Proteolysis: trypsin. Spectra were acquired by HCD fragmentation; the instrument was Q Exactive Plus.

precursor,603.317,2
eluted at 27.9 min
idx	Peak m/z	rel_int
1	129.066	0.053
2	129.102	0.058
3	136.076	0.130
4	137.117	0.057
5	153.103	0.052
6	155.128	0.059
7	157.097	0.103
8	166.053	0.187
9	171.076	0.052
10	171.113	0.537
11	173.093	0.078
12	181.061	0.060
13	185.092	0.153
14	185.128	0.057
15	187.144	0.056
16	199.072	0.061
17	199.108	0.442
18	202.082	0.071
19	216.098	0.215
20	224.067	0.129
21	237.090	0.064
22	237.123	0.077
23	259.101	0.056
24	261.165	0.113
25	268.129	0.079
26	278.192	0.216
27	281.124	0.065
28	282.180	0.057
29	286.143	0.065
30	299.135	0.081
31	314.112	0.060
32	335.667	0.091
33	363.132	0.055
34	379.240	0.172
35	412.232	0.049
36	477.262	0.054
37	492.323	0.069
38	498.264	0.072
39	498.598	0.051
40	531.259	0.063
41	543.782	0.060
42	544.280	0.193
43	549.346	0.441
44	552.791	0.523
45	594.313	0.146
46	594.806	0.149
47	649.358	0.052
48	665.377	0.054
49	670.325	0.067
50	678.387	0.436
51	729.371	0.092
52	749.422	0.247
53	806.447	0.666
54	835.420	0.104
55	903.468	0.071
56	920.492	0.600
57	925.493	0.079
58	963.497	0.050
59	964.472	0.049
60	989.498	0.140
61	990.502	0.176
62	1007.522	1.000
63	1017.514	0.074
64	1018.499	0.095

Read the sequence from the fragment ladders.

For the precursor at m/z 603.317 in charge state 2+, the neutral mass is 1204.619 Da.

With water plus a proton (19.018) as the starting point, the y ladder from the C-terminus reads:
y ion 278.192: +259.174 = a gap, left open
y ion 379.240: +101.048 = T
y ion 492.323: +113.083 = L/I
y ion 549.346: +57.023 = G
y ion 678.387: +129.041 = E
y ion 749.422: +71.035 = A
y ion 806.447: +57.025 = G
y ion 920.492: +114.045 = N
y ion 1007.522: +87.030 = S
MH+ exceeds the last y ion by 198.10, corresponding to a gap that fits P + T (order open)

b-ion series, N-terminus onward, starting at 1.007 (a proton):
b2 199.108: +198.101 = a gap that fits P + T (order open)
b3 286.143: +87.035 = S

Result: [gap 198.101]SNGAEGLT[gap 259.174], incomplete where a mass is shown. Mass does not tell L from I, so L stands for either.

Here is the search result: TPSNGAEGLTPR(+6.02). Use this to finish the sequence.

198.101 Da is TP, whose residues add up to 198.100.
259.174 Da is PR(+6.02), whose residues add up to 259.174.
Whole peptide: calculated 1204.614 Da, measured 1204.619.

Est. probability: 99%
Peak labels: 129.066 = int GA, 157.097 = int PS-CO, 171.113 = a2, 185.092 = int PS, 199.108 = b2, 202.082 = int SN, 261.165 = y2-NH3, 268.129 = b3-H2O, 278.192 = y2, 281.124 = int PSN-H2O, 286.143 = b3, 299.135 = int PSN, 379.240 = y3, 492.323 = y4, 543.782 = y11-H2O^2, 544.280 = y11-NH3^2, 549.346 = y5, 552.791 = y11^2, 594.313 = prec-H2O^2, 594.806 = prec-NH3^2, 678.387 = y6, 749.422 = y7, 806.447 = y8, 903.468 = y9-NH3, 920.492 = y9, 990.502 = y10-NH3, 1007.522 = y10